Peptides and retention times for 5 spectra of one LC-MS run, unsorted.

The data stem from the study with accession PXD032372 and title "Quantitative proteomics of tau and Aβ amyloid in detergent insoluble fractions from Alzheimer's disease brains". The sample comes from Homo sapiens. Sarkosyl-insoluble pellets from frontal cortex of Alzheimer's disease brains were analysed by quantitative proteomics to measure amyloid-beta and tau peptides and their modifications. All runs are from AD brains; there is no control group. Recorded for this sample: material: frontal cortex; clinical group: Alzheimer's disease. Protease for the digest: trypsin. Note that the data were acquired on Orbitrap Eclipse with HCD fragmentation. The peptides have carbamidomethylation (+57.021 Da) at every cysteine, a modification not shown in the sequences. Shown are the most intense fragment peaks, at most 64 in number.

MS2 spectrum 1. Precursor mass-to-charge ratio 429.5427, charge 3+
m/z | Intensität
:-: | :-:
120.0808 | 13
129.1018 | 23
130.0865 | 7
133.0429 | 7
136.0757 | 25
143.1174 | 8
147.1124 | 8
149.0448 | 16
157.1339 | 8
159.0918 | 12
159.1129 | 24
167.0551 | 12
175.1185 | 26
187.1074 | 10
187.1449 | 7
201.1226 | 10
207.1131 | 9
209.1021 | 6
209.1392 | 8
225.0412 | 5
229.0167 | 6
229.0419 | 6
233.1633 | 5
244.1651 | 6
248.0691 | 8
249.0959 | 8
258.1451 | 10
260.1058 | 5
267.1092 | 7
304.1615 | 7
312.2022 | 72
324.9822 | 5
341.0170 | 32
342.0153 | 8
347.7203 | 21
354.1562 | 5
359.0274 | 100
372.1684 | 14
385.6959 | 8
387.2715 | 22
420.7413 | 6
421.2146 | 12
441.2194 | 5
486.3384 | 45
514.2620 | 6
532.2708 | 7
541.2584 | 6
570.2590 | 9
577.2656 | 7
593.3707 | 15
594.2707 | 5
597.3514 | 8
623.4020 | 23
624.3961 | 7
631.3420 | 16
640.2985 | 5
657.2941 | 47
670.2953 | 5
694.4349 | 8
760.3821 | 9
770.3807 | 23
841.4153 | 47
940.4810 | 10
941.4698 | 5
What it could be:
#1 VCSVALSEHER	firm, 99%
Fragment ions: 133.0429 [immonium C(cam)], 175.1185 [y1], 258.1451 [int SVA], 260.1058 [b2], 304.1615 [y2], 385.6959 [y6^2], 421.2146 [y7^2], 441.2194 [y3], 514.2620 [y9^2], 570.2590 [y4], 594.2707 [y10^2], 657.2941 [y5], 770.3807 [y6], 841.4153 [y7], 940.4810 [y8]
RT: 26.7 min

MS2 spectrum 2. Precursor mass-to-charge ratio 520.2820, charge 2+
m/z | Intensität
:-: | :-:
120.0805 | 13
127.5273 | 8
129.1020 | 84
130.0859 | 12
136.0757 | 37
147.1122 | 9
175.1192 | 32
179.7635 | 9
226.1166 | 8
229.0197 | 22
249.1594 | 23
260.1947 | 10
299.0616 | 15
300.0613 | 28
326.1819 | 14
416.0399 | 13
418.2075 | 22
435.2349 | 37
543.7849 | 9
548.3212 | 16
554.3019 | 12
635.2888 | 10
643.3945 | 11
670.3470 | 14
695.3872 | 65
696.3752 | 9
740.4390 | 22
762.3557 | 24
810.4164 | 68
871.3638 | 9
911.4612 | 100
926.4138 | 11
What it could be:
#1 KTDFIPYR	firm, 99%
Fragment ions: 120.0805 [immonium F], 136.0757 [immonium Y], 175.1192 [y1], 418.2075 [y3-17], 435.2349 [y3], 548.3212 [y4], 695.3872 [y5], 810.4164 [y6], 911.4612 [y7]
RT: 41.6 min

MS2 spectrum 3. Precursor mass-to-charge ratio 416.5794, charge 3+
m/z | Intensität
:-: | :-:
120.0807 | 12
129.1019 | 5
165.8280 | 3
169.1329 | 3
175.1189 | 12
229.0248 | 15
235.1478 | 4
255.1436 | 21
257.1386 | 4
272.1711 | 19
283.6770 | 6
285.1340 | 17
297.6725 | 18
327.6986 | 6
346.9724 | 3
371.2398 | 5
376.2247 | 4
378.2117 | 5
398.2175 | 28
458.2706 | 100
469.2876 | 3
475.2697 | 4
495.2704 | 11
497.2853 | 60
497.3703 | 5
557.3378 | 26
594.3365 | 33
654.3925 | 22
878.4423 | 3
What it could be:
#1 FHLVPPVSVPR	firm, 99%
Fragment ions: 120.0807 [immonium F], 175.1189 [y1], 255.1436 [y2-17], 257.1386 [a2], 272.1711 [y2], 285.1340 [b2], 297.6725 [b5^2], 327.6986 [y6^2], 371.2398 [y3], 376.2247 [y7^2], 398.2175 [b3], 458.2706 [y4], 469.2876 [a4], 497.2853 [b4], 557.3378 [y5], 594.3365 [b5], 654.3925 [y6]
RT: 67.7 min

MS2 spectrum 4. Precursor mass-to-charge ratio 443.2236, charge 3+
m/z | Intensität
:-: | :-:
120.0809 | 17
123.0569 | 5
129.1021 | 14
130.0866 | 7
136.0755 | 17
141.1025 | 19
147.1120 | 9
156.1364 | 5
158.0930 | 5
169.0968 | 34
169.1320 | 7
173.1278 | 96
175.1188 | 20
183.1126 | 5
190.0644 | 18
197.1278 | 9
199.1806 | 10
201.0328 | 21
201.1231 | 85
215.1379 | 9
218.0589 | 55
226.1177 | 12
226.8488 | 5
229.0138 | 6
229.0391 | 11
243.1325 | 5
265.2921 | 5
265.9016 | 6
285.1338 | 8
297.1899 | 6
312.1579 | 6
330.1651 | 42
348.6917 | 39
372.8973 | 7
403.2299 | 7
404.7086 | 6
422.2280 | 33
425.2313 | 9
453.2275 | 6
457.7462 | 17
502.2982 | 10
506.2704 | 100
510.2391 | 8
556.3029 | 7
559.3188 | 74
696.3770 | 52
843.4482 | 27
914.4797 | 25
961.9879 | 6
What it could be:
#1 GCVPAFHGVVER	firm, 99%
Fragment ions: 120.0809 [immonium F], 141.1025 [int PA-28], 158.0930 [y1-17], 169.0968 [int PA], 169.1320 [int VP-28], 175.1188 [y1], 190.0644 [a2], 197.1278 [int VP], 218.0589 [b2], 285.1338 [int FH], 348.6917 [y6^2], 403.2299 [y3], 422.2280 [y7^2], 453.2275 [int PAFH], 457.7462 [y8^2], 502.2982 [y4], 506.2704 [y9^2], 559.3188 [y5], 696.3770 [y6], 843.4482 [y7], 914.4797 [y8]
RT: 45.0 min

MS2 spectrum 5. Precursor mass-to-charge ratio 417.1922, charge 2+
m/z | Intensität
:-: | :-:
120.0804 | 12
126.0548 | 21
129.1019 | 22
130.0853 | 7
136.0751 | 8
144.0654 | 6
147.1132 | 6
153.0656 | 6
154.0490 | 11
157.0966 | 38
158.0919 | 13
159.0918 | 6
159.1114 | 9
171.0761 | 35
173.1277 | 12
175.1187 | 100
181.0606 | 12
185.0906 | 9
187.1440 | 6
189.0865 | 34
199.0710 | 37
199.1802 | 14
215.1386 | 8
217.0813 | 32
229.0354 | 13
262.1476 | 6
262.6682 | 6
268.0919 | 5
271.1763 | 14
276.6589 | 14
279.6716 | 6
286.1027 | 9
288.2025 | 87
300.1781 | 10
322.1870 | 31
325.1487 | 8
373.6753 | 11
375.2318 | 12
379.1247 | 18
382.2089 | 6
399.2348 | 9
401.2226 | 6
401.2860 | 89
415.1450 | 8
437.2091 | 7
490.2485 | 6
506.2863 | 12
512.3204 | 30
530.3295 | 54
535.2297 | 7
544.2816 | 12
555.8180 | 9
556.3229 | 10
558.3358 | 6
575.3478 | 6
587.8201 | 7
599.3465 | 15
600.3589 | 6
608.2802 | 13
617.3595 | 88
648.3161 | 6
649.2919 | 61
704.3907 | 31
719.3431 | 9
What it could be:
#1 SPPDDFR	good, 95%
Fragment ions: 120.0804 [immonium F], 157.0966 [a2], 158.0919 [y1-17], 175.1187 [y1], 185.0906 [b2], 322.1870 [y2], 325.1487 [y5^2], 373.6753 [y6^2], 437.2091 [y3], 649.2919 [y5]
RT: 29.9 min